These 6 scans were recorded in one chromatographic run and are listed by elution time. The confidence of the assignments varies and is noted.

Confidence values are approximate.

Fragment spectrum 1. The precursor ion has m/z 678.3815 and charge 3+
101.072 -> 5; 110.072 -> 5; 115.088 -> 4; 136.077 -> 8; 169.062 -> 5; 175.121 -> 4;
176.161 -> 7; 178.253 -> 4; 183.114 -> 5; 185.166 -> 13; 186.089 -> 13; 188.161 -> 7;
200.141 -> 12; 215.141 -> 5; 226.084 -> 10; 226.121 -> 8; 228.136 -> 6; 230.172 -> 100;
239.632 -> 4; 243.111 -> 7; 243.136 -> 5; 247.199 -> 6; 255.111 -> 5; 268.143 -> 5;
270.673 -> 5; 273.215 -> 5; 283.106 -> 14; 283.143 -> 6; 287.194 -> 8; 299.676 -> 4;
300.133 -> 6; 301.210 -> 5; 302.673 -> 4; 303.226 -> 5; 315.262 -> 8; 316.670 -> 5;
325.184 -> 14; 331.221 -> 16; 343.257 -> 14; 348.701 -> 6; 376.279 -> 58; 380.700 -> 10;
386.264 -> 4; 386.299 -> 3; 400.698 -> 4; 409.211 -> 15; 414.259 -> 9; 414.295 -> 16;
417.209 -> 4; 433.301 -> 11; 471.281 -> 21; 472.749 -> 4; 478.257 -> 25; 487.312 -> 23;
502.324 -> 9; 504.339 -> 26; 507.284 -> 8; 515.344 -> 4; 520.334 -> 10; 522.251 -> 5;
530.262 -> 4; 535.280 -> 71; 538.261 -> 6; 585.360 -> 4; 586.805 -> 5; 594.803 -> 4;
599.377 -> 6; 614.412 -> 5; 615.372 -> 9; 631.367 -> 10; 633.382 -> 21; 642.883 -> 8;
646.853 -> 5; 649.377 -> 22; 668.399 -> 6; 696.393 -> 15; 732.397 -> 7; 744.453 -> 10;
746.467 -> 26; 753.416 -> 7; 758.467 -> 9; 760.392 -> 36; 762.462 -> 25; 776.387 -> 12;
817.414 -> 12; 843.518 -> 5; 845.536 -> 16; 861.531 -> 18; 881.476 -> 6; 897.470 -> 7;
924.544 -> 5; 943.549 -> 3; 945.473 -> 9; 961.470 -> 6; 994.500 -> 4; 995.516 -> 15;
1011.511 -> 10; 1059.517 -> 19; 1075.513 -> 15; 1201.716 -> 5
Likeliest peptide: unassigned

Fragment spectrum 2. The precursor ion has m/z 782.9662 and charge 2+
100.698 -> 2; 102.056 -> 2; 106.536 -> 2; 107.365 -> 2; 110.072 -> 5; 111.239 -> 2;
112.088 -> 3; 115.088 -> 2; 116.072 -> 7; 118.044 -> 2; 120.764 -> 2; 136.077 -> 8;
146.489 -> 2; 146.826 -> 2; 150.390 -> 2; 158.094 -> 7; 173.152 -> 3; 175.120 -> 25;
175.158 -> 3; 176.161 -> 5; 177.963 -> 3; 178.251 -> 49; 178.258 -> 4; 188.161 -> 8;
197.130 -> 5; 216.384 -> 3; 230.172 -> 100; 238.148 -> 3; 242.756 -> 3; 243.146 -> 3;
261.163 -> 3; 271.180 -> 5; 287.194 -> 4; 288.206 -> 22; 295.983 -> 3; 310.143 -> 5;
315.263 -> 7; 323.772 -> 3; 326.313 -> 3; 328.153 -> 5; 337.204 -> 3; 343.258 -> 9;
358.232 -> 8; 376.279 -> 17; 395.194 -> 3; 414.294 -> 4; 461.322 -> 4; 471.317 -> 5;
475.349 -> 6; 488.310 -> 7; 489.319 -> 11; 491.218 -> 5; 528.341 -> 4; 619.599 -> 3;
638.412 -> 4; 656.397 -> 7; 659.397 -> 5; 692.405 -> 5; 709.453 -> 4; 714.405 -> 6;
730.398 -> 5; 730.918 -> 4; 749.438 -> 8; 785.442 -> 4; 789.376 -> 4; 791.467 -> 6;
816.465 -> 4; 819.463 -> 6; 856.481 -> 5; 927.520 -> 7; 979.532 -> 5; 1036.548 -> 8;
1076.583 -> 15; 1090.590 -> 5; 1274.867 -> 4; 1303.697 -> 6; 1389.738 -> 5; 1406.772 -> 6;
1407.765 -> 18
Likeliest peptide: [+229.1629]-IAGQ[+0.9840]NAAAYVK[+229.1629] (0.55); [+229.1629]-IAGQN[+0.9840]AAAYVK[+229.1629] (0.40)
Same sequence; the site is what is uncertain.
Organism: Desulfitobacterium hafniense
Peak labels, assuming the first: 376.279 y1 | 475.349 y2 | 638.412 y3 | 709.453 y4 | 343.258 b1 | 414.294 b2 | 471.317 b3 | 714.405 b5 | 785.442 b6 | 856.481 b7 | 927.520 b8 | 1090.590 b9 | 315.263 a1 | 136.077 Imm-Y | 230.172 tag ion

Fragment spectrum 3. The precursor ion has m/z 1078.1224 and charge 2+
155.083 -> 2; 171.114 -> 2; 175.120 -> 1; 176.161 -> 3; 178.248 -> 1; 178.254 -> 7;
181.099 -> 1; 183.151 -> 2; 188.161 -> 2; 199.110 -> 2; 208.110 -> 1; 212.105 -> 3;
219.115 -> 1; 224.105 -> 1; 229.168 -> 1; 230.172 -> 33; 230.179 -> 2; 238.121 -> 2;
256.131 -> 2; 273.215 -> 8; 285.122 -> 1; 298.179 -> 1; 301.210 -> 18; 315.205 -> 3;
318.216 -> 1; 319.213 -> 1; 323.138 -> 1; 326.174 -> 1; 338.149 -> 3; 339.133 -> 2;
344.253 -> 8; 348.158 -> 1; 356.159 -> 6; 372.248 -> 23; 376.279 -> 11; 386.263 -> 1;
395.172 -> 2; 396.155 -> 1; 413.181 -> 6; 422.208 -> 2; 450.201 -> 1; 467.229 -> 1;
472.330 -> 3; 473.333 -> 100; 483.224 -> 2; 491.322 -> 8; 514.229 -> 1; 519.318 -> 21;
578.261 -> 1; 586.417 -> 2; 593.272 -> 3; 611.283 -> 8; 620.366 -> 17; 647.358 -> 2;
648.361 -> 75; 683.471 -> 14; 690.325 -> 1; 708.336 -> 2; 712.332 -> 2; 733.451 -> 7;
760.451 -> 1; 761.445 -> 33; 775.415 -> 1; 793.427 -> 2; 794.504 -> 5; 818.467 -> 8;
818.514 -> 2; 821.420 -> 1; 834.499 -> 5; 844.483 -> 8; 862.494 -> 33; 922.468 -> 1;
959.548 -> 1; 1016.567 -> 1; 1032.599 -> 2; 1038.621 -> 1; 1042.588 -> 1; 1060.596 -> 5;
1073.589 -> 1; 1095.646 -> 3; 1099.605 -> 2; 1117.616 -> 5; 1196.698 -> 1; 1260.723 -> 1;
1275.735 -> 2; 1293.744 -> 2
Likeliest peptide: [+229.1629]-AAFEITPTGP[+15.9949]NQPIPK[+229.1629] (0.75); something unlisted (0.25)
Peak labels: 376.279 y1 | 473.333 y2 | 586.417 y3 | 683.471 y4 | 1038.621 y7 | 1095.646 y8 | 1196.698 y9 | 1293.744 y10 | 301.210 b1 | 372.248 b2 | 519.318 b3 | 648.361 b4 | 761.445 b5 | 862.494 b6 | 959.548 b7 | 1060.596 b8 | 1117.616 b9 | 794.504 y5-NH3 | 1275.735 y10-H2O | 844.483 b6-H2O | 1042.588 b8-H2O | 1099.605 b9-H2O | 273.215 a1 | 344.253 a2 | 491.322 a3 | 620.366 a4 | 733.451 a5 | 834.499 a6 | 1032.599 a8 | 171.114 int(TP-CO) | 181.099 int(TP-H2O) | 199.110 int(TP) | 219.115 int(AF) | 238.121 int(PTG-H2O) | 256.131 int(PTG) | 285.122 int(GP[+15.9949]N) | 348.158 int(AFE) | 356.159 int(P[+15.9949]NQ) | 413.181 int(GP[+15.9949]NQ) | 483.224 int(PTGP[+15.9949]N) | 611.283 int(PTGP[+15.9949]NQ) | 230.172 tag ion

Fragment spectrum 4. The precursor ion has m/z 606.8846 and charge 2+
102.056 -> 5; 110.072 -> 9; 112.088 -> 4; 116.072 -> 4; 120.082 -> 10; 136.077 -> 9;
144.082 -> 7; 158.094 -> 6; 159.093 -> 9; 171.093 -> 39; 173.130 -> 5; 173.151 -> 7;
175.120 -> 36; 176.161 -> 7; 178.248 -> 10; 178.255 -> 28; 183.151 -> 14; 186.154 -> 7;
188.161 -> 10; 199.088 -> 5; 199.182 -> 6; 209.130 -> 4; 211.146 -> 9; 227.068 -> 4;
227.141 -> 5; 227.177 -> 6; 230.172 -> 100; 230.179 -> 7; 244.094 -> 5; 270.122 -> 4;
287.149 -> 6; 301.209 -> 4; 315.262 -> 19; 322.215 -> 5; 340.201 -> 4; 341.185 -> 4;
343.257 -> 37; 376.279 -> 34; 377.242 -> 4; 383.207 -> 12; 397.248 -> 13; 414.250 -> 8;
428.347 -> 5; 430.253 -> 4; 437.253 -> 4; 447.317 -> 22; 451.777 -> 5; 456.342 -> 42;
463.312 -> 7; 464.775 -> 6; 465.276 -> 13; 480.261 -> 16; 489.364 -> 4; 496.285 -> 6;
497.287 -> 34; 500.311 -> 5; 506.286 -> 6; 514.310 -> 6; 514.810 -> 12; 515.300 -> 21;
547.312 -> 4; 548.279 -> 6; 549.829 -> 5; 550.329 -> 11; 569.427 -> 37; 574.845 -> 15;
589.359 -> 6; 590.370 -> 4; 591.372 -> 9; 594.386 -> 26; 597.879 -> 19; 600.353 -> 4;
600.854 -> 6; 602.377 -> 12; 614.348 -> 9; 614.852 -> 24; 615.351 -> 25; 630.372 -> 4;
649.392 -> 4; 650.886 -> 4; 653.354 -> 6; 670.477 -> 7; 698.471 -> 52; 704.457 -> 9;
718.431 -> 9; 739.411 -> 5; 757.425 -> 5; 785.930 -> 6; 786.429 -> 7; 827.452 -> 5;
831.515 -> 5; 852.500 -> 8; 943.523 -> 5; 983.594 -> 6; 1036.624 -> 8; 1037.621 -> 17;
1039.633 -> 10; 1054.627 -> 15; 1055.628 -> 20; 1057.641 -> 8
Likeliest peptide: [+229.1629]-LLLEP[+15.9949]LNR (0.45); something unlisted (0.55)
Peak labels: 175.120 y1 | 515.300 y4 | 757.425 y6 | 343.257 b1 | 456.342 b2 | 569.427 b3 | 698.471 b4 | 158.094 y1-NH3 | 497.287 y4-H2O | 739.411 y6-H2O | 852.500 y7-H2O | 315.262 a1 | 428.347 a2 | 670.477 a4 | 597.879 precursor-H2O(2+) | 341.185 int(P[+15.9949]LN) | 102.056 Imm-E | 112.088 Imm-R-NH3 | 230.172 tag ion

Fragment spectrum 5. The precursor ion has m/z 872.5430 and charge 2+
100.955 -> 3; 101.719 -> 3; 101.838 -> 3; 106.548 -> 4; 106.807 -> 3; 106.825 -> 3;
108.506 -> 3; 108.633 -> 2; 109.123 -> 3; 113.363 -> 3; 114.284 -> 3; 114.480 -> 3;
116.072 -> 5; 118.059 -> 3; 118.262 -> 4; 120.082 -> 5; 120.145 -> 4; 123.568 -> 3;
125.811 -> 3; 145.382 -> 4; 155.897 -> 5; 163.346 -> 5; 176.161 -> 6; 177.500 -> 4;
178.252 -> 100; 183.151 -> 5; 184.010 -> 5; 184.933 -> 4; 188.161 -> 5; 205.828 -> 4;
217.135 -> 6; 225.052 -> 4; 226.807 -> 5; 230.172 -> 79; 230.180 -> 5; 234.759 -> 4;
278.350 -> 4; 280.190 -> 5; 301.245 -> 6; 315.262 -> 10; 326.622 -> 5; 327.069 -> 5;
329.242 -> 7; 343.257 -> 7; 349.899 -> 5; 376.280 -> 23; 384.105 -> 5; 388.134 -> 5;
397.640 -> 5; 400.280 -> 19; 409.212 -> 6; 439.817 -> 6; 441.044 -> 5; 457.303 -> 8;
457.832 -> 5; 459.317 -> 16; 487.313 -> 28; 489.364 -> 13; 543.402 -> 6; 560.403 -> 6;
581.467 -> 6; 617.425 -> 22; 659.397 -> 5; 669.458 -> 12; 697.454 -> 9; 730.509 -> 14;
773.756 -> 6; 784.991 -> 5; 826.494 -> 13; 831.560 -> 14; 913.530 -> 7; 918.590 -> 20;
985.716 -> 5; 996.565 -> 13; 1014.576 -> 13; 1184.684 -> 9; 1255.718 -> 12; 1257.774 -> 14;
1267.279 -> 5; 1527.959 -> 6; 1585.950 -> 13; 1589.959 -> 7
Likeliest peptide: [+229.1629]-LGSPLESTIGALK[+229.1629] (0.99)
Elemental formula: C73[13C]8H140N16[15N]2O23
Organism: Desulfitobacterium hafniense
Peak labels: 376.280 y1 | 489.364 y2 | 560.403 y3 | 617.425 y4 | 730.509 y5 | 831.560 y6 | 918.590 y7 | 1257.774 y10 | 343.257 b1 | 400.280 b2 | 487.313 b3 | 697.454 b5 | 826.494 b6 | 913.530 b7 | 1014.576 b8 | 1184.684 b10 | 1255.718 b11 | 996.565 b8-H2O | 315.262 a1 | 459.317 a3 | 669.458 a5 | 230.172 tag ion

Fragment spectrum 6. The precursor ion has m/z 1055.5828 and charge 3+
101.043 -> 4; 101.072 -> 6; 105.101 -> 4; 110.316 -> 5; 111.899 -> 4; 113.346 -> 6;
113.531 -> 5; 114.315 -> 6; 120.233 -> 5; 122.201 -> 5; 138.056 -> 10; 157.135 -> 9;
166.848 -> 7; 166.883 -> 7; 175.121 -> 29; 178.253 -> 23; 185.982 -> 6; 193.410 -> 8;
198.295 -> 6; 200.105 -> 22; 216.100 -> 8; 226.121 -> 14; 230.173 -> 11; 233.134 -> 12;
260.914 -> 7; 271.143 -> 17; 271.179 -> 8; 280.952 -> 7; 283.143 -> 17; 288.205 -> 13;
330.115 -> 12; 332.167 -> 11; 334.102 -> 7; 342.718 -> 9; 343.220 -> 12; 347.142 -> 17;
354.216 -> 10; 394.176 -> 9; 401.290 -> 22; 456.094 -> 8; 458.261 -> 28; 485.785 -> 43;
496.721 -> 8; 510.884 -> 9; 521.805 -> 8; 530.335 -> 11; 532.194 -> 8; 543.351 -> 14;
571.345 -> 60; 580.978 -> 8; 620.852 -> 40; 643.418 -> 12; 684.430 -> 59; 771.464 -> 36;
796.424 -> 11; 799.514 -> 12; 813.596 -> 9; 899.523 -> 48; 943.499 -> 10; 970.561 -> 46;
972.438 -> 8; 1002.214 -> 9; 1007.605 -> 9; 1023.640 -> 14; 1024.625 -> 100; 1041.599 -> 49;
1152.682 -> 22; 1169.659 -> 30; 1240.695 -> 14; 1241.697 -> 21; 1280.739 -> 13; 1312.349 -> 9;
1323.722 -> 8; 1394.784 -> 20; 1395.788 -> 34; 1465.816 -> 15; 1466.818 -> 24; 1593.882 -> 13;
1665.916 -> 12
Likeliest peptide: [+229.1629]-NNILSQAAQAM[+15.9949]LAQANQQPQGVLQ[+0.9840]LLR (0.99)
Elemental formula: C132[13C]4H231N40[15N]O43S
Organism: Desulfitobacterium hafniense
Peak labels: 175.121 y1 | 288.205 y2 | 401.290 y3 | 530.335 y4 | 643.418 y5 | 799.514 y7 | 1024.625 y9 | 1152.682 y10 | 1280.739 y11 | 1394.784 y12 | 1465.816 y13 | 1593.882 y14 | 458.261 b2 | 571.345 b3 | 684.430 b4 | 771.464 b5 | 899.523 b6 | 970.561 b7 | 1041.599 b8 | 1169.659 b9 | 1240.695 b10 | 271.179 y2-NH3 | 1007.605 y9-NH3 | 543.351 a3 | 200.105 int(QA) | 216.100 int(SQ) | 226.121 int(QP) | 271.143 int(QAA) | 283.143 int(PQG) | 332.167 int(AM[+15.9949]L) | 347.142 int(QAM[+15.9949]) | 101.072 Imm-Q | 230.173 tag ion | 1241.697 b10 M+1 | 1395.788 y12 M+1 | 1466.818 y13 M+1

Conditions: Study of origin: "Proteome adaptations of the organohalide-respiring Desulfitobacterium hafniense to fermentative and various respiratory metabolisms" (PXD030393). Taxonomy: Desulfitobacterium hafniense DCB-2. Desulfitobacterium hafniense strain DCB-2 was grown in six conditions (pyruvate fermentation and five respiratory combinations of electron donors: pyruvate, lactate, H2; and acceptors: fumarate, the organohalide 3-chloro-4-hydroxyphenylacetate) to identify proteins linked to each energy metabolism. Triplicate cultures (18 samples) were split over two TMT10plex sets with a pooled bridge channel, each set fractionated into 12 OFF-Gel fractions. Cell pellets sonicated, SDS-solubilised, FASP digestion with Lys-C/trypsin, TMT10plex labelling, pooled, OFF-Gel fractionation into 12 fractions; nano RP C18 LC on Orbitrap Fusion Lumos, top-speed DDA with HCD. The sample: strain: DCB-2; material: cells; extract: OFF-Gel peptide fraction; fraction: 07. The proteins were cleaved with trypsin. How were the spectra acquired? On Orbitrap Fusion Lumos, using HCD.